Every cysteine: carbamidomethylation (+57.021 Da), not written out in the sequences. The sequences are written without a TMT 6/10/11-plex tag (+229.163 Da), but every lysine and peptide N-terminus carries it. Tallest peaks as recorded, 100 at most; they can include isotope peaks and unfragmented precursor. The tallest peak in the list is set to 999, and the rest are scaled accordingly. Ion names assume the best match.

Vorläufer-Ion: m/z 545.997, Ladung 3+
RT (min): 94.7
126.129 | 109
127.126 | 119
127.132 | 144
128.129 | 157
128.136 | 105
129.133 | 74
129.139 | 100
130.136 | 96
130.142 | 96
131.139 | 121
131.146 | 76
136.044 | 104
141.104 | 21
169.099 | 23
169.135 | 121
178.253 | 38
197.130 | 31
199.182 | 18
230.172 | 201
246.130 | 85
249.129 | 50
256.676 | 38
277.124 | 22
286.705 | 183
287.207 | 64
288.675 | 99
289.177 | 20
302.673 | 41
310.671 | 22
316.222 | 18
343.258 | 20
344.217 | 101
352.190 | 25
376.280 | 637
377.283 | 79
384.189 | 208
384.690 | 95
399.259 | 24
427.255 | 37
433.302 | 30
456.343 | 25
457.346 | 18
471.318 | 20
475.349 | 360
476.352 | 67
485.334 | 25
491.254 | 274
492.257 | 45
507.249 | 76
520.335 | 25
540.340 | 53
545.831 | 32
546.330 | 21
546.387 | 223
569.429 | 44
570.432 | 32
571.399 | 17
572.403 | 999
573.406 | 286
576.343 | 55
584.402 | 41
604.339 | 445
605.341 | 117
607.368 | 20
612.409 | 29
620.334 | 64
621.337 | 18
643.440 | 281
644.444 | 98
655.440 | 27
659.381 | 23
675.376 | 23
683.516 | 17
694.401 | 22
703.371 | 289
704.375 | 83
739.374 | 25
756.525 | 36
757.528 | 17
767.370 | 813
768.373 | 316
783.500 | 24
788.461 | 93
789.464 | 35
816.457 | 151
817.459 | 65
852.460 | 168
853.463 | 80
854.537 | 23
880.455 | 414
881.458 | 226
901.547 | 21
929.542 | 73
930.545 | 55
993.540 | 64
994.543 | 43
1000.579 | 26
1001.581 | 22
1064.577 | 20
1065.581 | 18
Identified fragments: 126.129 [tag reporter] | 127.126 [tag reporter] | 127.132 [tag reporter] | 128.129 [tag reporter] | 128.136 [tag reporter] | 129.133 [tag reporter] | 129.139 [tag reporter] | 130.136 [tag reporter] | 130.142 [tag reporter] | 131.139 [tag reporter] | 131.146 [tag reporter] | 141.104 [AP-28 internal] | 169.099 [AP internal] | 169.135 [PV-28 internal] | 197.130 [PV internal] | 230.172 [intact tag] | 249.129 [IM[Dioxidation]-28 internal] | 277.124 [IM[Dioxidation] internal] | 286.705 [y3(2+)] | 287.207 [y3(2+) isotope] | 316.222 [a1] | 344.217 [b1] | 376.280 [y1] | 377.283 [y1 isotope] | 427.255 [b2-64] | 475.349 [y2] | 476.352 [y2 isotope] | 491.254 [b2] | 492.257 [b2 isotope] | 540.340 [b3-64] | 572.403 [y3] | 573.406 [y3 isotope] | 576.343 [a3] | 604.339 [b3] | 605.341 [b3 isotope] | 643.440 [y4] | 644.444 [y4 isotope] | 703.371 [b4-64] | 704.375 [b4-64 isotope] | 739.374 [a4] | 756.525 [y5] | 757.528 [y5 isotope] | 767.370 [b4] | 768.373 [b4 isotope] | 816.457 [b5-64] | 817.459 [b5-64 isotope] | 852.460 [a5] | 853.463 [a5 isotope] | 880.455 [b5] | 881.458 [b5 isotope] | 929.542 [b6-64] | 930.545 [b6-64 isotope] | 993.540 [b6] | 994.543 [b6 isotope] | 1000.579 [b7-64] | 1001.581 [b7-64 isotope] | 1064.577 [b7] | 1065.581 [b7 isotope]
Sequence: NM[Oxidation]IM[Dioxidation]ILAPVK
Confidence in the match: 0.90
Alternative assignments: none in contention
Mods: oxidation on M2 and dioxidation on M4
Calculated monoisotopic mass: 1634.9505 Da
Explained intensity: 82%
Protein match: Translation initiation factor IF-3 (infC, B8FZK0)
Position in protein: 187-196
Species: Desulfitobacterium hafniense
Observed mass: 1634.969 Da
Stretches of unproven order: none

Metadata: Sample: Desulfitobacterium hafniense DCB-2. Recorded for this sample: strain: DCB-2; material: cells; extract: OFF-Gel peptide fraction; fraction: 12. Peptides were produced with trypsin as the protease. Which instrument and fragmentation? Orbitrap Fusion Lumos and HCD.